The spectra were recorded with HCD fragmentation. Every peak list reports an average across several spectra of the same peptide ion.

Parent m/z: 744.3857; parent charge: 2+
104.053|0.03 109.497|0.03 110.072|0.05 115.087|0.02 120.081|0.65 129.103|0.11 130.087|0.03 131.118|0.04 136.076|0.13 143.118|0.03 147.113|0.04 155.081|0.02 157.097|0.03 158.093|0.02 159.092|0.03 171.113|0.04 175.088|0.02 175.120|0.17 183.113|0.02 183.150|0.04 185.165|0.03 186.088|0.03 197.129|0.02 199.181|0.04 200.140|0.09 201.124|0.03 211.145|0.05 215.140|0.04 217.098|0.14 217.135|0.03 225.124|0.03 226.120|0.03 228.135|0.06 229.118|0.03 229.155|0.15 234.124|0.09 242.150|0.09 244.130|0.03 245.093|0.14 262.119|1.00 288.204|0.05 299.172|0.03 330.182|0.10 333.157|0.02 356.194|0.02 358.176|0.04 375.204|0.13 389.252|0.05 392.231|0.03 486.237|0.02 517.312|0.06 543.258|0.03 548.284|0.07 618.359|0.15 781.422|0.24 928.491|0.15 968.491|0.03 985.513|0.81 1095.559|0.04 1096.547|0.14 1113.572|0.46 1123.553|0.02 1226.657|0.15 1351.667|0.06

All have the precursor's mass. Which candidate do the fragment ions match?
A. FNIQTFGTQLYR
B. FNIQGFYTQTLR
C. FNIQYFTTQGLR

B

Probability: 99%
Fragment assignments: imm. F at 120.081; imm. Y at 136.076; y1-NH3 at 158.093; y1 at 175.120; internal QG at 186.088; internal TL-H2O at 197.129; internal NI-CO at 200.140; internal TL at 215.140; internal NI at 228.135; a2 at 234.124; internal IQ at 242.150; b2-NH3 at 245.093; b2 at 262.119; y2 at 288.204; internal IQG at 299.172; internal QGF at 333.157; internal NIQ at 356.194; b3-NH3 at 358.176; b3 at 375.204; y3 at 389.252; b4-NH3 at 486.237; y4 at 517.312; b5-NH3 at 543.258; y9-H2O(2+) at 548.284; y5 at 618.359; y6 at 781.422; y7 at 928.491; y8-NH3 at 968.491; y8 at 985.513; y9-H2O at 1095.559; y9-NH3 at 1096.547; y9 at 1113.572; y10 at 1226.657